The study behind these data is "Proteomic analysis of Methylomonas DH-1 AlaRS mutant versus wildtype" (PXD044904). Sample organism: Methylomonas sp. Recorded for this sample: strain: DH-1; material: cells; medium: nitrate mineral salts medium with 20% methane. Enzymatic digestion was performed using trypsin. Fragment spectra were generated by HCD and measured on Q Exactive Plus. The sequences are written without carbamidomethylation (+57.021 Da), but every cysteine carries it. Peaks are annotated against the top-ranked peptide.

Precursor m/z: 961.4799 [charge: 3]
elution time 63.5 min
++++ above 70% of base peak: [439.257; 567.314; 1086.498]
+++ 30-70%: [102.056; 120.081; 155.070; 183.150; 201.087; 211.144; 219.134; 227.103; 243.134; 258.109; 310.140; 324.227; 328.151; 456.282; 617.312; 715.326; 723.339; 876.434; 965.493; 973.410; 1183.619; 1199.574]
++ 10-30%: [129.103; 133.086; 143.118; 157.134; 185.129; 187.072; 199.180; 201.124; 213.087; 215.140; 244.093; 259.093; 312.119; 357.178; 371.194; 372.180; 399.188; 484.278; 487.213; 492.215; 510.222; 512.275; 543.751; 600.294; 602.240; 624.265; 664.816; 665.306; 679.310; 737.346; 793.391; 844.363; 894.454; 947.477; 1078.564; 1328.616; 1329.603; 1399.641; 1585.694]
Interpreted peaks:
- 219.134: y2 +LS
- 617.312: y6
- 487.213: b4
- 602.240: b5 +D
- 715.326: b6 +I
- 844.363: b7 +E
- 973.410: b8 +E
- 1086.498: b9 +L
- 543.751: b9²⁺
- 1199.574: b10 +L
- 600.294: b10²⁺
- 1328.616: b11 +E
- 664.816: b11²⁺
- 1399.641: b12 +A
- 1585.694: b14 +EG
- 201.124: y2-H2O
- 227.103: b2-NH3
- 258.109: AEG internal
- 310.140: PET-H2O internal
- 324.227: IPL internal
- 328.151: PET internal
- 371.194: AEGI internal
- 399.188: PETA internal
- 439.257: PLLD internal
- 102.056: E immonium
Candidates: {"DKQDDIEELLEAEGIPLLDEPETALS": "90%"}
Formula: C124H200N28O50
Theoretical neutral mass: 2881.3968 Da
Precursor error: +7.3 ppm
Intensity explained: 45%
Neutral mass: 2881.418 Da
Cleavage: one end was not made by the enzyme
Residues the ladder does not order: D1-D4, E13-G14, I15-E20, P21-A24, L25-S26